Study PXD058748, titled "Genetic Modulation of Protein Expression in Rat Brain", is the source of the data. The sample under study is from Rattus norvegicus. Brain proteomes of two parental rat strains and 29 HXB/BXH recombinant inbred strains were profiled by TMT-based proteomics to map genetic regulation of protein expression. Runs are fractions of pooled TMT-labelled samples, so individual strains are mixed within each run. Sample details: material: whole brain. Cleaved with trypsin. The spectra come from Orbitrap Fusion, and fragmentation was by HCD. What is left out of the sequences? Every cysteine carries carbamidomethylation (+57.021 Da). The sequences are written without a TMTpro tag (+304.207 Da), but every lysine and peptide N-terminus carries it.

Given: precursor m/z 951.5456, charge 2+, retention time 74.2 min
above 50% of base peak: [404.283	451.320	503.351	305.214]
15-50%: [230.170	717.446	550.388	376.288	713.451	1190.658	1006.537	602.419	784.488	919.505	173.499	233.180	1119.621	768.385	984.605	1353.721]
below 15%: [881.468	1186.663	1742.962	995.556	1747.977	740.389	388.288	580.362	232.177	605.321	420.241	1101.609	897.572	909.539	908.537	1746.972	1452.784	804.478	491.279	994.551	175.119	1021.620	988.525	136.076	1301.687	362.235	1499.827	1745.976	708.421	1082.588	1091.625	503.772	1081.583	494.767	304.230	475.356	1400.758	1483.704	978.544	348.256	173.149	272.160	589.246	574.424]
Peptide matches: {"GENYILSLQEK": 0.99}
Modified residues: only the fixed ones
Formula: C73[13C]14H142N16[15N]4O26
Matched intensity: 26%
Bond coverage: 10 of 10
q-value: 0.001
Source protein: Intraflagellar transport protein 140 homolog (Ift140, F1LY69)
Residues: 308-318
Species: Rattus norvegicus
Precursor neutral mass: 1901.077 Da
Stretches of unproven order: none
Ion assignments:
136.076	Y immonium
305.214	tag ion
362.235	b1
451.320	y1
491.279	b2
580.362	y2
605.321	b3
708.421	y3
740.389	a4
768.385	b4
804.478	y4-NH3
881.468	b5
908.537	y5
909.539	y5 M+1
994.551	b6
1021.620	y6
1081.583	b7
1082.588	b7 M+1
Apparently also in the isolation window: VVVDSDSLAYVK (2+), giving b2 503.351, y2 550.388, b3 602.419, y3 713.451, b4 717.446, y4 784.488, y5 897.572, b6 919.505, y6 984.605, b7 1006.537, b8 1119.621, y8 1186.663, b9 1190.658, y9 1301.687, b10 1353.721, y10 1400.758, b11 1452.784, y11 1499.827